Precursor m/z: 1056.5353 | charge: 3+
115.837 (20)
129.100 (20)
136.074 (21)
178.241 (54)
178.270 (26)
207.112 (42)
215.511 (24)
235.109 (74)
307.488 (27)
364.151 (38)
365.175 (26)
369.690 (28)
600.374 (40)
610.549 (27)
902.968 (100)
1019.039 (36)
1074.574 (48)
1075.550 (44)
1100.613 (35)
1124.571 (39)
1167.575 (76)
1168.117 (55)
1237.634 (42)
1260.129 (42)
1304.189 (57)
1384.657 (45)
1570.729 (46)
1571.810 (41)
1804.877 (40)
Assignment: YAEAGASAISVLTEPHWFHGSLQDLVNVR
Confidence: 0.60
Lower-ranked matches: something unlisted (prob. 0.40)
Fragment ions:
136.074: imm(Y)
207.112: a2
235.109: b2
364.151: b3
902.968: y15++
1100.613: y10

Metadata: Experimental condition: organism: Saccharomyces cerevisiae. Digestion protease: trypsin. Precursor fragmentation: HCD.